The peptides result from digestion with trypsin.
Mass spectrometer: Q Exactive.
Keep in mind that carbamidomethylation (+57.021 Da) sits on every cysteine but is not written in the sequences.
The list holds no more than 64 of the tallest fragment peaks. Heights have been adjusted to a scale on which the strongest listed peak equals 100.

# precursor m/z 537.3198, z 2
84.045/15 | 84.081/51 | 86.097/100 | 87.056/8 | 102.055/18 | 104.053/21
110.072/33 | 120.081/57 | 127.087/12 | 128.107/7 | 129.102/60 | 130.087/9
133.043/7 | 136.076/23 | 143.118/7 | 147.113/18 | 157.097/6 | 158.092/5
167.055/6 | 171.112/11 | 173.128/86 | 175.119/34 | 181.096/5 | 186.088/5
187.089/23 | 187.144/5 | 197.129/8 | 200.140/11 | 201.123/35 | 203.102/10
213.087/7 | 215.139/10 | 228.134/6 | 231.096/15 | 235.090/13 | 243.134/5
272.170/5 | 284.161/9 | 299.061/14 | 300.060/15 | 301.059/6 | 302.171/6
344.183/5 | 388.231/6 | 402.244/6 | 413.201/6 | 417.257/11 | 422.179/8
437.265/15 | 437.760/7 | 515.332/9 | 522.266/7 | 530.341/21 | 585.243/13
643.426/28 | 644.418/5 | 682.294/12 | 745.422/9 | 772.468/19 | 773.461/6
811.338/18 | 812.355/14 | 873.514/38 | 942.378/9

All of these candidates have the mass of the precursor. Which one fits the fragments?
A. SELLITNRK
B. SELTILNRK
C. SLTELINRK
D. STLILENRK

C: SLTELINRK.

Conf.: 99%
Ions assigned: {"147.113": "y1", "417.257": "y3", "530.341": "y4", "643.426": "y5", "772.468": "y6", "873.514": "y7", "437.265": "y7++", "201.123": "b2", "302.171": "b3", "129.102": "y1-H2O", "130.087": "y1-NH3", "284.161": "b3-H2O", "413.201": "b4-H2O", "173.128": "a2", "344.183": "int LTE", "84.045": "E-H2O immonium", "84.081": "K-NH3 immonium", "86.097": "L/I immonium", "87.056": "N immonium", "102.055": "E immonium"}